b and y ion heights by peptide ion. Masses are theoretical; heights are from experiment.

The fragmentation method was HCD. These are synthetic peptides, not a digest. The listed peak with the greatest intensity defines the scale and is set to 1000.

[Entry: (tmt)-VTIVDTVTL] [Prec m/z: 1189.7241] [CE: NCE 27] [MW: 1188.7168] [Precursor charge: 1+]
mass/charge Height      label
===================================
329.239     150         b1
430.286     160         b2
543.370     350         b3
642.439     470         b4
757.466     850         b5
858.513     560         b6
957.582     1000        b7
1058.630    420         b8

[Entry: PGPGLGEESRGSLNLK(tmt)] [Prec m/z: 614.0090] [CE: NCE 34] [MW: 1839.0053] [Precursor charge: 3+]
mass/charge Height      label
===================================
155.081     530         b2
252.134     30          b3
309.156     160         b4
376.276     620         y1
422.240     100         b5
479.261     10          b6
489.360     110         y2
490.743     20          b10²⁺
508.824     20          y7²⁺
552.340     230         y8²⁺
603.403     100         y3
616.862     200         y9²⁺
681.383     140         y10²⁺
709.894     1000        y11²⁺
716.487     20          y4
766.436     290         y12²⁺
794.946     440         y13²⁺
843.473     290         y14²⁺
860.540     50          y6
871.984     350         y15²⁺

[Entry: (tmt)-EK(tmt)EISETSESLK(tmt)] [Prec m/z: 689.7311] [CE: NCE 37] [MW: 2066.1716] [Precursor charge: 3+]
mass/charge Height      label
===================================
245.184     10          y2²⁺
358.739     80          b2²⁺
359.213     160         b1
376.276     760         y1
423.260     1000        b3²⁺
479.802     410         b4²⁺
489.360     330         y2
523.318     330         b5²⁺
555.298     10          y8²⁺
576.392     730         y3
587.840     760         b6²⁺
638.363     470         b7²⁺
681.879     310         b8²⁺
705.434     290         y4
716.471     40          b2
746.401     440         b9²⁺
789.917     320         b10²⁺
792.466     430         y5
845.513     150         b3
846.459     100         b11²⁺
854.990     170         y11²⁺
893.514     380         y6
958.597     100         b4
1022.557    150         y7
1045.629    60          b5
1109.589    360         y8
1174.672    90          b6
1222.673    130         y9
1275.720    50          b7
1351.715    50          y10
1362.752    30          b8
1491.794    50          b9